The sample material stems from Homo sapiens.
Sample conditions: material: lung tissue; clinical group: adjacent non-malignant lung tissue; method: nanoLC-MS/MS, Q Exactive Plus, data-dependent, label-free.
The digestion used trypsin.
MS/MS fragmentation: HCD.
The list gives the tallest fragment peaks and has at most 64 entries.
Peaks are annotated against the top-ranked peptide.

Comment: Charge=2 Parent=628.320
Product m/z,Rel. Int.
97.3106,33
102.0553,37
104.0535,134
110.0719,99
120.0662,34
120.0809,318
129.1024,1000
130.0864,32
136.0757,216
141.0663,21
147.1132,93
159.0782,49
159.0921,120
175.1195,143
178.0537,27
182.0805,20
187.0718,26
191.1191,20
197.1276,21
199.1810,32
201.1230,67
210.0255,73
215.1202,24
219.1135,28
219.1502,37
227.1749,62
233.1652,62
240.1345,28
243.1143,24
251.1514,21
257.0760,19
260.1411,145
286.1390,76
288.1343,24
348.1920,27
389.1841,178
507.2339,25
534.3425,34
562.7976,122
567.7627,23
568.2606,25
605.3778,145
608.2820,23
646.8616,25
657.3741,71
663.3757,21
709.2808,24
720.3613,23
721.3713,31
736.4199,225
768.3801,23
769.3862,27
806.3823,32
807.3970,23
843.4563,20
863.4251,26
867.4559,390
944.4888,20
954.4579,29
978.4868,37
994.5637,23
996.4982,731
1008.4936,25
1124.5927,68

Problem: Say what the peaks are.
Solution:
ion	m/z
y_1 +R	175.1195
y_4 +FLV	534.3425
y_5 +A	605.3778
y_6 +M	736.4199
y_7 +M	867.4559
y_8 +E	996.4982
y_9 +K	1124.5927
y_9++	562.7976
b_2 +MK	260.1411
b_3 +E	389.1841
y_8-H2O	978.4868
b_2-NH3	243.1143
int. AF-CO	191.1191
int. AF	219.1135
imm. E	102.0553
imm. M	104.0535
imm. F	120.0809

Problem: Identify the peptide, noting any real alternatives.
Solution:
  MKEMMAFLVR	near certain, 99%

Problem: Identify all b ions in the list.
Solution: b2 and b3.

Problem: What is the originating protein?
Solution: Collagen alpha-6(VI) chain (COL6A6, A6NMZ7), residues 1776 to 1785.

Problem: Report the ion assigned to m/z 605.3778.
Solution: That peak, m/z 605.3778, is y_5: the last 5 residues (AFLVR), charge 1+.

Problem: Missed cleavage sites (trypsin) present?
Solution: 1, after K2.